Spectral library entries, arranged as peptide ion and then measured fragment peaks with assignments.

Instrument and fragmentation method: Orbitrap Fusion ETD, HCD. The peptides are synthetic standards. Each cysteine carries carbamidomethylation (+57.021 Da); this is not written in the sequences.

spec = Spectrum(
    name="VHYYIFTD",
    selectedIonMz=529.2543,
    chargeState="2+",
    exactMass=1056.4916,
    m_z=np.array([110.071, 120.081, 129.102, 134.045, 136.076, 143.117, 147.113, 156.076, 157.133, 166.061, 199.180, 201.123, 209.139, 217.081, 220.108, 221.128, 235.092, 237.135, 249.123, 301.129, 327.134, 364.150, 400.197, 440.220, 470.711, 472.582, 477.234, 492.188, 520.240, 520.749, 535.267, 563.261, 577.277, 648.354, 660.349, 676.345, 710.329, 795.418, 803.361, 823.413]),
    h=np.array([344, 945, 190, 353, 159, 108, 113, 150, 90, 131, 127, 105, 93, 215, 144, 103, 1000, 526, 186, 126, 141, 355, 461, 104, 290, 96, 94, 87, 181, 95, 112, 581, 180, 222, 101, 907, 94, 200, 100, 536]),
    annotation=["Imm-H", "Imm-F", "", "y1+", "Imm-Y", "", "", "", "", "", "", "", "a2+", "y2-H2O+", "", "FT-CO internal", "y2+", "b2+", "FT internal", "HY internal", "YY internal", "y3-H2O+", "b3+", "YYI internal", "y7-H2O++", "", "y4-H2O+", "", "", "", "a4+", "b4+", "HYYI internal", "a5+", "", "b5+", "", "a6+", "y6-H2O+", "b6+"]
)
Match confidence: very high, 99%

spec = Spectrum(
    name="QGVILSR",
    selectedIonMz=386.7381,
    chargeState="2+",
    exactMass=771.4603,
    m_z=np.array([101.071, 110.071, 120.081, 129.066, 129.102, 130.086, 136.076, 147.113, 156.076, 157.133, 168.077, 169.061, 173.128, 175.119, 178.218, 183.149, 185.128, 185.164, 186.087, 197.128, 199.180, 201.123, 209.103, 240.134, 242.149, 244.165, 245.123, 251.149, 262.151, 267.145, 270.119, 278.980, 353.219, 375.233, 377.732, 488.319, 547.309, 587.386, 644.408, 675.394]),
    h=np.array([101, 487, 439, 84, 383, 179, 121, 216, 135, 121, 214, 118, 52, 302, 48, 57, 88, 51, 137, 51, 130, 48, 140, 153, 50, 92, 46, 56, 230, 90, 56, 88, 50, 750, 1000, 547, 116, 217, 141, 95]),
    annotation=["a1+", "", "", "", "", "", "", "", "", "", "b2-H2O+", "b2-NH3+", "LS-CO internal", "y1+", "", "", "", "", "b2+", "", "", "LS internal", "", "", "", "", "y2-NH3+", "", "y2+", "b3-H2O+", "", "", "", "y3+", "parent-H2O++", "y4+", "", "y5+", "y6+", ""]
)
Match confidence: very high, 99%